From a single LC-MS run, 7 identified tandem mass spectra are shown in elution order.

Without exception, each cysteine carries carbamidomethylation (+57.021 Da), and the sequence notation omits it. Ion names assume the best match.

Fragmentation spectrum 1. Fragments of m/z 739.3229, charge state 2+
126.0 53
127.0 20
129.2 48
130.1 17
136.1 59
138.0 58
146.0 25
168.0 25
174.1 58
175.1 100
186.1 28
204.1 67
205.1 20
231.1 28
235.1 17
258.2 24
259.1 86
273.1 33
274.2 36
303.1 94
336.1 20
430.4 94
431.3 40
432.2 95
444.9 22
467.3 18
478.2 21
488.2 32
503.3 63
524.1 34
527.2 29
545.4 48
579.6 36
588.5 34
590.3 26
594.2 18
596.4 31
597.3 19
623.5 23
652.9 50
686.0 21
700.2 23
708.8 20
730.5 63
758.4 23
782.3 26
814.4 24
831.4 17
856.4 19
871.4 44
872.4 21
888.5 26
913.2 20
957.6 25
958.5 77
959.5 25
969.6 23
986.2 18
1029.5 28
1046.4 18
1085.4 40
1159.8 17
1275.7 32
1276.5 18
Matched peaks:
y1 +R 175.1
y2 +V 274.2
y3 +R 430.4
y4 +D 545.4
y8 831.4
y9 +G 888.5
y9^2 444.9
y10^2 +S 488.2
y11 +A 1046.4
y11^2 524.1
y12^2 +E 588.5
y13^2 +E 652.9
b1 +[Acetyl]-M 174.1
b2 +E 303.1
b3 +E 432.2
b4 +A 503.3
b5 +S 590.3
y4-18 527.2
y8-17 814.4
y11-17 1029.5
a1 146.0
precursor-18^2 730.5
Best match: [Acetyl]-MEEASGGGGDDRVR
Match probability: 0.99
Next best: none
Modifications: acetylation on the N-terminus
Molecular formula: C56H92N20O25S
Share of listed intensity explained: 44%
Bonds covered: 10 of 13
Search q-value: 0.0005
Measured neutral mass: 1476.631 Da
Order not fixed by the main ion series: G7-D10

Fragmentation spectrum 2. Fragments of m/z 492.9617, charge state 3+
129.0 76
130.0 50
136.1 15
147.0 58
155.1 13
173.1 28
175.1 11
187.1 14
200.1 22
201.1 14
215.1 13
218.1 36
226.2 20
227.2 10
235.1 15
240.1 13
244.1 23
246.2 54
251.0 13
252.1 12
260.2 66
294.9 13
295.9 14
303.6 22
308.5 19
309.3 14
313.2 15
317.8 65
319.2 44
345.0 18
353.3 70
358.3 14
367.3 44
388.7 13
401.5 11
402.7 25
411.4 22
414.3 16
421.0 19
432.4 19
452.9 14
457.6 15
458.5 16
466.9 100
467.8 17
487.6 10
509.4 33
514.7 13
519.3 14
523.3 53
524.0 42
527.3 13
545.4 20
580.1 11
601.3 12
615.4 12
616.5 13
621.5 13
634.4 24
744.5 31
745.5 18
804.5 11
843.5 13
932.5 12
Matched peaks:
y1 +K 147.0
y2 +A 218.1
y3 +T 319.2
y4 +I 432.4
y5 +L 545.4
y7 +AQ 744.5
y8 +V 843.5
b4 519.3
b4^2 260.2
b5 +D 634.4
b5^2 317.8
b6^2 +V 367.3
b7 +A 804.5
b7^2 402.7
b8 +Q 932.5
b8^2 466.9
b9^2 +L 523.3
b10^2 +I 580.1
y2-18 200.1
y4-18 414.3
y5-18 527.3
b6-18^2 358.3
b11-18^2 621.5
a1 or y1-18 129.0
y7 13C 745.5
Best match: RKPHDVAQLITAK
Match probability: 0.99
Next best: none
Modifications: none
Molecular formula: C65H113N21O18
Share of listed intensity explained: 52%
Bonds covered: 9 of 12
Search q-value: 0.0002
Measured neutral mass: 1475.863 Da
Order not fixed by the main ion series: R1-H4

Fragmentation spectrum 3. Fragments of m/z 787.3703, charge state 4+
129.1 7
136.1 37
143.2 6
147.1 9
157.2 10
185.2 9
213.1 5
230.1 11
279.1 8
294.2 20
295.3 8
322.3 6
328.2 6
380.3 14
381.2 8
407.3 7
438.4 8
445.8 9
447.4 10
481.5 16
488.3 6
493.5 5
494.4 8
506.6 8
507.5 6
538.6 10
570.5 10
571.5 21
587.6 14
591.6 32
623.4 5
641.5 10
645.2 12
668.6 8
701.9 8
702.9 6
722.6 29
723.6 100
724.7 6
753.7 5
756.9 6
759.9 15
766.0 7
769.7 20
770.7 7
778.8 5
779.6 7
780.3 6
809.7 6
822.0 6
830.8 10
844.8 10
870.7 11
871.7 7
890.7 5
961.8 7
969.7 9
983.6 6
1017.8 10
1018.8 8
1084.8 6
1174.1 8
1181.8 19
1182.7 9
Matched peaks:
y1 +K 147.1
y2 +F 294.2
y4 +GS 438.4
y7 +DQQ 809.7
y8 +C 969.7
y10 +PD 1181.8
y10^2 591.6
b2 +AL 185.2
b7 753.7
b8 +H 890.7
b8^2 445.8
b9 +A 961.8
b9^2 481.5
b11 +LV 1174.1
b11^2 587.6
b12^2 +D 645.2
b14^2 +ND 759.9
b16^2 +GL 844.8
b18^2 +YD 983.6
Imm-Y 136.1
y10 13C 1182.7
Best match: ALVRPSEHALVDNDGLYDPDCDQQGSFK
Match probability: 0.99
Next best: none
Modifications: only the fixed ones
Molecular formula: C134H204N38O48S
Share of listed intensity explained: 36%
Bonds covered: 14 of 27
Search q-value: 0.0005
Measured neutral mass: 3145.452 Da
Order not fixed by the main ion series: A1-L2, V3-E7, L10-V11, N13-D14, G15-L16, Y17-D18, P19-D20, D22-Q24, G25-S26

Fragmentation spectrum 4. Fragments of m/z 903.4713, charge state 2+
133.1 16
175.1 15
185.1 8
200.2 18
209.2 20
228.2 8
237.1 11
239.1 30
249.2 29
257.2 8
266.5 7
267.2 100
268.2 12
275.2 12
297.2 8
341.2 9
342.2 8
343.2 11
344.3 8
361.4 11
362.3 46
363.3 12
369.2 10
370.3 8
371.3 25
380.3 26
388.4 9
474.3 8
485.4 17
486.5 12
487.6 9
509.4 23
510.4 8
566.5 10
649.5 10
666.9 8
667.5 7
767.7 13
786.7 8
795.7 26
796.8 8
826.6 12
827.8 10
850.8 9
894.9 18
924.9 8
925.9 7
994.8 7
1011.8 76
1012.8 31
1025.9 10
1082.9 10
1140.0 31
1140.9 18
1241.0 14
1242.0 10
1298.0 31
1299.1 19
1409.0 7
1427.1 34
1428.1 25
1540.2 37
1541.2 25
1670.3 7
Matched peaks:
y2 +WR 361.4
y6 786.7
y8 +PQ 1011.8
y9 +A 1082.9
y10 +G 1140.0
y11 +T 1241.0
y12 +G 1298.0
y13 +E 1427.1
y14 +I 1540.2
b2 +HE 267.2
b3 +I 380.3
b4 +E 509.4
b5 +G 566.5
b6 +T 667.5
b8 +GA 795.7
y8-17 994.8
y13-18 1409.0
b2-18 249.2
b3-18 362.3
b6-18 649.5
a2 239.1
a8 767.7
precursor-18^2 894.9
b3-18 13C 363.3
b4 13C 510.4
b8 13C 796.8
y8 13C 1012.8
y10 13C 1140.9
y11 13C 1242.0
y12 13C 1299.1
y13 13C 1428.1
y14 13C 1541.2
Best match: HEIEGTGAPQAQLLWR
Match probability: 0.99
Next best: none
Modifications: none
Molecular formula: C80H124N24O24
Share of listed intensity explained: 69%
Bonds covered: 9 of 15
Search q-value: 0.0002
Measured neutral mass: 1804.928 Da
Order not fixed by the main ion series: H1-E2, P9-Q10, A11-L14, W15-R16

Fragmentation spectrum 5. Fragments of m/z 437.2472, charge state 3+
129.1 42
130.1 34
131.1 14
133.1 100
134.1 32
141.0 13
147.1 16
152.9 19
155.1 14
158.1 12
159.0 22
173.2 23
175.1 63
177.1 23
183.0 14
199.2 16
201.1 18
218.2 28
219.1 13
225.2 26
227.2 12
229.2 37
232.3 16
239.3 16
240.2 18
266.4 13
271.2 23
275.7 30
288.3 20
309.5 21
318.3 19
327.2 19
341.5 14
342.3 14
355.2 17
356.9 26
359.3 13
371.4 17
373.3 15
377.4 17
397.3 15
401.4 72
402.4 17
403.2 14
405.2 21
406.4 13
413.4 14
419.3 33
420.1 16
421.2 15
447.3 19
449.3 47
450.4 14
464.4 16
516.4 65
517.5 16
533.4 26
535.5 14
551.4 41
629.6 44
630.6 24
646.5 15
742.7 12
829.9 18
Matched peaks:
y1 +R 175.1
y2 +L 288.3
y3 +L 401.4
y4 +D 516.4
y5 +L 629.6
b6^2 341.5
b2-18 239.3
b2-17 240.2
b3-17 327.2
a2 229.2
y3 13C 402.4
y4 13C 517.5
Best match: QQSHSILDLLR
Match probability: 0.99
Next best: none
Modifications: none
Molecular formula: C56H96N18O18
Share of listed intensity explained: 26%
Bonds covered: 5 of 10
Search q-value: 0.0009
Measured neutral mass: 1308.720 Da
Order not fixed by the main ion series: Q1-I6

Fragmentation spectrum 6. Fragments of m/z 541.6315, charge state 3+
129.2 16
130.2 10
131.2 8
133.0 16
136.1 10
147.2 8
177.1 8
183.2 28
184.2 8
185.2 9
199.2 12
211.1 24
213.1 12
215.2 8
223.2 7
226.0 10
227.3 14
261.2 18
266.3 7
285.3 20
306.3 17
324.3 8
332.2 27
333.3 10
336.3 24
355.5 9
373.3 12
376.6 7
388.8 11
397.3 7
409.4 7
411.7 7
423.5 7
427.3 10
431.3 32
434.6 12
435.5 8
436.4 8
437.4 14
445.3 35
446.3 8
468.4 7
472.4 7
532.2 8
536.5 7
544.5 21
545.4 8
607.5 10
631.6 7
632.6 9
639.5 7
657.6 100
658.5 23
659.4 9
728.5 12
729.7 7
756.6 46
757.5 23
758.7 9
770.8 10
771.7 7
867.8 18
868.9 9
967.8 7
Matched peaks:
y1 +K 147.2
y3 +HF 431.3
y5 +LL 657.6
y6 +V 756.6
b2 +ME 261.2
b5 +GAF 536.5
b8^2 +LFA 434.6
y1-18 129.2
y5-18 639.5
y4 or y9^2 544.5
y5 13C 658.5
y6 13C 757.5
Best match: MEGAFLFAVLLHFK
Match probability: 0.99
Next best: none
Modifications: none
Molecular formula: C80H119N17O17S
Share of listed intensity explained: 35%
Bonds covered: 6 of 13
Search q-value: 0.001
Measured neutral mass: 1621.873 Da
Order not fixed by the main ion series: M1-E2, G3-F5, L6-A8, H12-F13

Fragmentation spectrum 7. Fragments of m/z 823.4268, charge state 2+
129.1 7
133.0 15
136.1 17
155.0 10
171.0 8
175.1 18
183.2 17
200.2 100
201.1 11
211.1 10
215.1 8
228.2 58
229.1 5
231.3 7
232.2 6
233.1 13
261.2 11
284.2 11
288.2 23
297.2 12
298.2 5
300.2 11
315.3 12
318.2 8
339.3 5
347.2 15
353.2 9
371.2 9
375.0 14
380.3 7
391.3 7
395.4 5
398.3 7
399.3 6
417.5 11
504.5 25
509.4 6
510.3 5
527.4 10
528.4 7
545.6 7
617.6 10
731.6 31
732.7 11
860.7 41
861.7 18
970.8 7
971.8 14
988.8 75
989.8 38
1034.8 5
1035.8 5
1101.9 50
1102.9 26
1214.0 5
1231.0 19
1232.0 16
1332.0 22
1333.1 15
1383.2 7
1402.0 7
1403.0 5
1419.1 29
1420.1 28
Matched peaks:
y1 +R 175.1
y2 +I 288.2
y3 +E 417.5
y4 +S 504.5
y5 +L 617.6
y6 +N 731.6
y7 +E 860.7
y8 +Q 988.8
y9 +I 1101.9
y10 +E 1231.0
y11 +T 1332.0
y12 +S 1419.1
b2 +NL 228.2
b3 +S 315.3
b5 +TE 545.6
y8-18 970.8
y8-17 971.8
y10-17 1214.0
y12-17 1402.0
b3-18 297.2
b4-18 398.3
b5-18 527.4
a2 200.2
y6 13C 732.7
y7 13C 861.7
y8 13C 989.8
y9 13C 1102.9
y10 13C 1232.0
y11 13C 1333.1
y12-17 13C 1403.0
y12 13C 1420.1
Best match: NLSTEIQENLSEIR
Match probability: 0.99
Next best: none
Modifications: none
Molecular formula: C68H116N20O27
Share of listed intensity explained: 72%
Bonds covered: 12 of 13
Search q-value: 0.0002
Measured neutral mass: 1644.839 Da
Order not fixed by the main ion series: N1-L2

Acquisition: The sample was taken from Sus scrofa domesticus. Recorded for this sample: strain: Yorkshire; material: seminal plasma extracellular vesicles; extract: ultracentrifugation-isolated vesicles, urea lysis, FASP trypsin digest. Peptides were produced with trypsin as the protease. Data were collected with HCD fragmentation on Orbitrap Fusion. MS2 resolution: low (0.5 m/z tolerance).